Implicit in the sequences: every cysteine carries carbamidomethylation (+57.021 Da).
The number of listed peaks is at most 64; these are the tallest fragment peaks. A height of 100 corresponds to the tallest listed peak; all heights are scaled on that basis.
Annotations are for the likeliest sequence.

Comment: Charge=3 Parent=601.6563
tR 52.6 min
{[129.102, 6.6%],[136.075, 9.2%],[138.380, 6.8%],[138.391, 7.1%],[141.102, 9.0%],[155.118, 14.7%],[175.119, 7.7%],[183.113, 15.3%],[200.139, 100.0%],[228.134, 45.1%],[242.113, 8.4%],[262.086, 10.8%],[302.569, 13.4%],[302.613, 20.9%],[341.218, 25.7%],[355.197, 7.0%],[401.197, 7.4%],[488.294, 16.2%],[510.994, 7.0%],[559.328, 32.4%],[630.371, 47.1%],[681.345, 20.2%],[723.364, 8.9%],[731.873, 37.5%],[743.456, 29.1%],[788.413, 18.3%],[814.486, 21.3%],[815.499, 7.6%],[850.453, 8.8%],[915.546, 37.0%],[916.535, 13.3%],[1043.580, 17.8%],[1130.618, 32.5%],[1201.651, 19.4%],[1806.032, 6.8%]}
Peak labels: 488.29 y4+; 559.33 y5+; 630.37 y6+; 743.46 y7+; 814.49 y8+; 915.55 y9+; 1043.58 y10+; 1130.62 y11+; 1201.65 y12+; 681.35 y13++; 731.87 y14++; 788.41 y15++; 228.13 b2+; 341.22 b3+; 129.10 y1-H2O+; 723.36 y14-NH3++; 200.14 a2+; 262.09 int TC
Candidates, best first:
#1 NLLTCASQTAIAAANRK (99%)
PTMs: only the fixed ones
Elemental formula: C74H131N25O25S
Calculated monoisotopic mass: 1801.9469 Da
Precursor mass error: +0.1 ppm
Precursor neutral mass: 1801.947 Da
Order not fixed by the main ion series: N1-L2, A14-K17

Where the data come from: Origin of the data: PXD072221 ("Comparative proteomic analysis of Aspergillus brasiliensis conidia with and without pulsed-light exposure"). Source organism: Aspergillus brasiliensis CBS 101740. Conditions of this sample: strain: CBS 101740; material: conidia; treatment: untreated control; dose: 0 J/cm2. Digestion enzyme: trypsin. Instrument for these spectra: Q Exactive HF.